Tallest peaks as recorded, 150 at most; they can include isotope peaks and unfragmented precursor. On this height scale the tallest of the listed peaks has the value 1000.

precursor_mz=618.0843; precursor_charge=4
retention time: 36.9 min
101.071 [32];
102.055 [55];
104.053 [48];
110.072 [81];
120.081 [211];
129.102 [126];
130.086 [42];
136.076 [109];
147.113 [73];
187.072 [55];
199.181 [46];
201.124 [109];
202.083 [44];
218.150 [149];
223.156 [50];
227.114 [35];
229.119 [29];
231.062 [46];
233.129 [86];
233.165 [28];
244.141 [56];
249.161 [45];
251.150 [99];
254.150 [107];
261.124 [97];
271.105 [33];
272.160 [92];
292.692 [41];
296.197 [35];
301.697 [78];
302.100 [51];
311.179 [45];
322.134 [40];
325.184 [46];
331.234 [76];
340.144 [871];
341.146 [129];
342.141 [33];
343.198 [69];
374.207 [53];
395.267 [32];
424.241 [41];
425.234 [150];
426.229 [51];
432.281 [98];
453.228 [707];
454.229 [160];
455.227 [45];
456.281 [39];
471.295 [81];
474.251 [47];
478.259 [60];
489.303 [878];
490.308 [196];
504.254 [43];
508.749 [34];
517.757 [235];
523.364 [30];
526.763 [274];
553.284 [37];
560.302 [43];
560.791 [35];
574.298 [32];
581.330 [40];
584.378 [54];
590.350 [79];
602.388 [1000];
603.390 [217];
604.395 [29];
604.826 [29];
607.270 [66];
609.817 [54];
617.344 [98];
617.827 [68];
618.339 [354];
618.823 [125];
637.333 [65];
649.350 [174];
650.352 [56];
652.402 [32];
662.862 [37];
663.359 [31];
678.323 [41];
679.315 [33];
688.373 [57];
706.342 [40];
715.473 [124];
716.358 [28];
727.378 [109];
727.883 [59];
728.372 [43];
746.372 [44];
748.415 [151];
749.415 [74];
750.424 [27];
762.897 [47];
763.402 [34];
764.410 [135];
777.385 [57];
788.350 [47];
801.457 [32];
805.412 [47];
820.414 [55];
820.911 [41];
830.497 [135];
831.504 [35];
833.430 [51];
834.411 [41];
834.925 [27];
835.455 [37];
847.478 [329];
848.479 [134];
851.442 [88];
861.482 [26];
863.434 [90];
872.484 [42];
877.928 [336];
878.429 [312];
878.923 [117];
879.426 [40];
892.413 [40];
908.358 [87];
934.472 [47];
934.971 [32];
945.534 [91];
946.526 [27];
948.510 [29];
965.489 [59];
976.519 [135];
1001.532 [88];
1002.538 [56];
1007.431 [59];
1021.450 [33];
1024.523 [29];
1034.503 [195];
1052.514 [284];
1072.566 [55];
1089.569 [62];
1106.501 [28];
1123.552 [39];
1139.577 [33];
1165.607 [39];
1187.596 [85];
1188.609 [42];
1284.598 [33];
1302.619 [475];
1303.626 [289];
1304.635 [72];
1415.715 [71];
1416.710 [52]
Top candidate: AMHIPVVVKEGYEADDIIGTLAK (confidence 99%)
PTMs: none
Formula: C111H181N27O34S
Precursor mass error: +3.9 ppm
Share of listed intensity explained: 60%
Backbone bonds with an ion: 17 of 22
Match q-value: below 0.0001
Protein match: DNA polymerase I (polA, F0RC33)
Position in protein: 101-123
Taxon: Cellulophaga lytica
Precursor neutral mass: 2468.308 Da
Labelled peaks: 602.388 [y6], 489.303 [y5], 340.144 [b3], 453.228 [b4], 877.928 [b16++], 847.478 [b8], 878.429 [b16++ 13C], 603.390 [y6 13C], 490.308 [y5 13C], 649.350 [b6], 454.229 [b4 13C], 748.415 [b7], 425.234 [a4], 218.150 [y2], 830.497 [y8], 848.479 [b8 13C], 341.146 [b3 13C], 129.102 [y1-H2O], 715.473 [y7], 878.923 [b16++ 13C2], 136.076 [imm. Y], 201.124 [y2-NH3], 727.378 [b13++], 254.150 [internal IGT-H2O], 251.150 [internal HI], 432.281 [y4], 272.160 [internal IGT], 945.534 [y9], 471.295 [y5-H2O], 110.072 [imm. H], 301.697 [y6++], 331.234 [y3], 749.415 [b7 13C], 147.113 [y1], 343.198 [internal GTLA], 727.883 [b13++ 13C], 650.352 [b6 13C], 820.414 [b15++], 102.055 [imm. E], 187.072 [internal EG], 584.378 [y6-H2O], 302.100 [internal ADD], 223.156 [internal HI-CO], 104.053 [imm. M], 934.472 [b17++], 762.897 [b14++], 231.062 [internal DD], 325.184 [b6++], 130.086 [y1-NH3], 424.241 [b8++], 292.692 [y6-H2O++], 820.911 [b15++ 13C], 581.330 [b11++], 322.134 [b3-H2O], 879.426 [b16++ 13C3], 456.281 [internal VVKE], 662.862 [b12++], 296.197 [internal PVV], 227.114 [b4++], 831.504 [y8 13C], 763.402 [b14++ 13C], 934.971 [b17++ 13C], 652.402 [internal PVVVKE], 395.267 [internal PVVV], 663.359 [b12++ 13C], 523.364 [internal PVVVK], 229.119 [internal DI], 604.395 [y6 13C2], 750.424 [b7 13C2]

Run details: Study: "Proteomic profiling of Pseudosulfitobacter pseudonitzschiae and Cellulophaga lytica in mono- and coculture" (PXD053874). The study's record names Cellulophaga lytica and Pseudosulfitobacter pseudonitzschiae. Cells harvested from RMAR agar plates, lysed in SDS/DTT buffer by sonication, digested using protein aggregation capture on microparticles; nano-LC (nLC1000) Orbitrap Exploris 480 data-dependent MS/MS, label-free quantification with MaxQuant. Sample conditions: material: cells from agar colonies; medium: RMAR agar (1.2% agar). Protein digestion was performed with trypsin. The spectra come from Orbitrap Exploris 480, and fragmentation was by HCD.